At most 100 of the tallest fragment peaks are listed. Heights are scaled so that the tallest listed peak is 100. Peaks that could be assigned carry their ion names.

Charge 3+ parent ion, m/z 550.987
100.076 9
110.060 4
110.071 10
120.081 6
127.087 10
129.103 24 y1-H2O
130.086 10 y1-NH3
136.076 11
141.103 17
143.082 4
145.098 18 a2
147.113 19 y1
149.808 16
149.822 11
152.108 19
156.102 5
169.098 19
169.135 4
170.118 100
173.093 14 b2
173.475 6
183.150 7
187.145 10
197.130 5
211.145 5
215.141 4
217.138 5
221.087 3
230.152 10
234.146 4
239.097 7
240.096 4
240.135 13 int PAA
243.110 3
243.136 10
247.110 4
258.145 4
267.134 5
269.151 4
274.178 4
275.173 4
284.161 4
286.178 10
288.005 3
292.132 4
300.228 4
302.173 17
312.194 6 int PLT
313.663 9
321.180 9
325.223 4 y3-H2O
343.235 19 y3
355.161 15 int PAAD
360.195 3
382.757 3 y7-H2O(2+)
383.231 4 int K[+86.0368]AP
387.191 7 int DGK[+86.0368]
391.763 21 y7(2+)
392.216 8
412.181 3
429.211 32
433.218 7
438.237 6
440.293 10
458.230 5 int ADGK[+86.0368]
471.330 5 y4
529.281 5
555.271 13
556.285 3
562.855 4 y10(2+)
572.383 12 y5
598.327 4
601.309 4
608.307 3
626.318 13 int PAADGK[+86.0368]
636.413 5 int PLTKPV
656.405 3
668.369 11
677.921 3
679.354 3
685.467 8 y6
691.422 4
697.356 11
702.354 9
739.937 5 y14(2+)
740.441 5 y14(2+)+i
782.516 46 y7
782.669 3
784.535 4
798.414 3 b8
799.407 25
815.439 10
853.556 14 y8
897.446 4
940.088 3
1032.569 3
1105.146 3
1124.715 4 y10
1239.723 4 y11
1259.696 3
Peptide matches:
1. ATPAADGK[+86.0368]APLTKPVK (90%)
Calculated mass: 1649.9352 Da
Backbone bonds with an ion: 10 of 15
Measured neutral mass: 1649.939 Da

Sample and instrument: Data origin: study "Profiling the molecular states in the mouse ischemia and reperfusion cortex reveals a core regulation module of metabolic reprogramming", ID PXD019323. Source species: Mus musculus. Digestion was done with trypsin. Mass spectrometer: Q Exactive Plus. Fragmentation method: HCD.